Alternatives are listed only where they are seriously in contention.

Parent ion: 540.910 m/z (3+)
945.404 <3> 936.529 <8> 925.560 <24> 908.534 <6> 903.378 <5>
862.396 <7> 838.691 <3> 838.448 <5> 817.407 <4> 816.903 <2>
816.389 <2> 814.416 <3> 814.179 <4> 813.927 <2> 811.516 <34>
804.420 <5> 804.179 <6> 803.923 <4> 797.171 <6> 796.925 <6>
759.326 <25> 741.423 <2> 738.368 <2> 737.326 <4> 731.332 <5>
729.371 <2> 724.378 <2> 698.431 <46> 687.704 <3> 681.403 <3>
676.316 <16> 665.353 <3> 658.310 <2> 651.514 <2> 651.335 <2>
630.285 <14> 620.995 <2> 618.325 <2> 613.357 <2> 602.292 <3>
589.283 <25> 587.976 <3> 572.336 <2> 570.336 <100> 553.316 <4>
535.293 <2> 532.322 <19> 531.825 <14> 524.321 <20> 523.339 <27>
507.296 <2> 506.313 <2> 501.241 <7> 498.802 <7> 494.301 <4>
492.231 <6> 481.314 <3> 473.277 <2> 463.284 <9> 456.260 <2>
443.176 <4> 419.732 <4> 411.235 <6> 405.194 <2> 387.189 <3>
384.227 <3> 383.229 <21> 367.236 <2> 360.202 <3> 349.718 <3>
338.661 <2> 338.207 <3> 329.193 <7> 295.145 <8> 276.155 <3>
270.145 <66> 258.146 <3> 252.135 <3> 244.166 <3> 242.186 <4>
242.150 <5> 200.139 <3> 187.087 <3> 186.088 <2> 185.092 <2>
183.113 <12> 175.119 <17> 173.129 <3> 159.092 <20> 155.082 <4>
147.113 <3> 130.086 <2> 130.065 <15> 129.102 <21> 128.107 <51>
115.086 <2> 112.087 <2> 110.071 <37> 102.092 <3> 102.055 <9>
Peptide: TRENEEWSPSEEK
Assignment confidence: secure
Close rivals: none in contention
PTMs: none
Monoisotopic mass: 1619.7063 Da
Intensity explained: 21%
Cleavages seen: 9 of 12
Protein: 30S ribosomal protein S1 (Amuc_0247, B2UME1)
Position in protein: 550-562
Protein's organism: Akkermansia muciniphila
Precursor neutral mass: 1619.708 Da
Stretches of unproven order: T1-N4
Interpreted peaks: y1 at 147.11; y2 at 276.16; y3 at 405.19; y4 at 492.23; y5 at 589.28; y5++ at 295.15; y6 at 676.32; y6++ at 338.66; y7 at 862.40; b4 at 501.24; b5 at 630.29; b6 at 759.33; b7 at 945.40; y1-H2O at 129.10; y1-NH3 at 130.09; y2-H2O at 258.15; y3-H2O at 387.19; y6-H2O at 658.31; a5 at 602.29; a6 at 731.33; E immonium at 102.06; R-NH3 immonium at 112.09; W immonium at 159.09

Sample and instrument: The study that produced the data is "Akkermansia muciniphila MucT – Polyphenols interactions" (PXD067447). organism=Akkermansia muciniphila ATCC BAA-835. Proteins were digested with trypsin. Instrument: Orbitrap Exploris 480, HCD.